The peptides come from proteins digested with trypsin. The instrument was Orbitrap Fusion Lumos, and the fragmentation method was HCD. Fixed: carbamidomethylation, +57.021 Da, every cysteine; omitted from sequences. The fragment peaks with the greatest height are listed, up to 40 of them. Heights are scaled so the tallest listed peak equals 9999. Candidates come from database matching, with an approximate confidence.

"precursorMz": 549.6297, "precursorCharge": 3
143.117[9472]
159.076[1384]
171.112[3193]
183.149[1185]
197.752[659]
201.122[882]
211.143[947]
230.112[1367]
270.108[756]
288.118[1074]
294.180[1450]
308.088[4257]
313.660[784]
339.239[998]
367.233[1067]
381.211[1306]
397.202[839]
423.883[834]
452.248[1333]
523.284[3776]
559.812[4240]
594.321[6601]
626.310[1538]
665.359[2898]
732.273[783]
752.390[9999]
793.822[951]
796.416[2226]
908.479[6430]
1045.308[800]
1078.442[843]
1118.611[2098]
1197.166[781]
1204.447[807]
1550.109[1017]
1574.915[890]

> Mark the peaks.
143.12 -> a(2) | 159.08 -> int. SA | 171.11 -> b(2) | 183.15 -> int. PL-CO | 211.14 -> int. PL | 230.11 -> int. SAA | 270.11 -> int. ESA-H2O | 288.12 -> int. ESA | 294.18 -> y(2) | 367.23 -> int. PLGV | 381.21 -> y(3) | 452.25 -> y(4) | 523.28 -> y(5) | 559.81 -> y(12)²⁺ | 594.32 -> y(6) | 626.31 -> b(7) | 665.36 -> y(7) | 752.39 -> y(8) | 796.42 -> b(9) | 908.48 -> y(10) | 1118.61 -> y(12)

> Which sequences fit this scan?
{"GIESAAPLGVSAAAASFK": "secure"}

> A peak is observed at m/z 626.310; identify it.
The ion at m/z 626.310 is b(7), corresponding to the first 7 residues (GIESAAP), charge 1+.